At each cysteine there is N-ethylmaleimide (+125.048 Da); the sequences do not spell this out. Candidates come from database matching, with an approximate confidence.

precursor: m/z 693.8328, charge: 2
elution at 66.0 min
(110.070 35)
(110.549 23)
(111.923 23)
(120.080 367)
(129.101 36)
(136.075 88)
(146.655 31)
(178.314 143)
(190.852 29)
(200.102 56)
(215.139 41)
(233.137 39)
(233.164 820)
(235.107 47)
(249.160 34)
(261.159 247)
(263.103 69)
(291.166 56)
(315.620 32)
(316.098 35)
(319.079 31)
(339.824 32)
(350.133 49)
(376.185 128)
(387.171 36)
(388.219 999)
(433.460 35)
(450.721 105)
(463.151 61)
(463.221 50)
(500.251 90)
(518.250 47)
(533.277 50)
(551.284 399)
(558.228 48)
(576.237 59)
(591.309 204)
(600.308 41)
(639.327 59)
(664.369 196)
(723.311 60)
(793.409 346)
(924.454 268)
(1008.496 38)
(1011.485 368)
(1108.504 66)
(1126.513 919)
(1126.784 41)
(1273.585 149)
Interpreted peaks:
y3 291.166
y4 388.219
y5 551.284
y6 664.369
y7 793.409
y8 924.454
y9 1011.485
y10 1126.513
y11 1273.585
b2 261.159
b3 376.185
b4 463.221
b6 723.311
y1-18 129.101
y5-18 533.277
y10-18 1108.504
a2 233.164
FD-28 internal 235.107
FD internal 263.103
FDS internal 350.133
DSME internal 463.151
F immonium 120.080
Y immonium 136.075
Ranked matches: {"LFDSMEIYPGSK": 0.99}
PTMs: none; Formula: C63H95N13O20S; Mass error: -1.9 ppm; Share of listed intensity explained: 81%; Cleavages seen: 9 of 11; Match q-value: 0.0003

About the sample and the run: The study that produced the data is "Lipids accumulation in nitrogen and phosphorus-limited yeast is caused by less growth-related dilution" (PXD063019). Species in the dataset: Yarrowia lipolytica and Rhodotorula toruloides. Experimental condition: strain: IFO0880; material: cells; method: label-free data-dependent acquisition, Orbitrap Fusion Lumos. The protease used was trypsin. The method of fragmentation was HCD.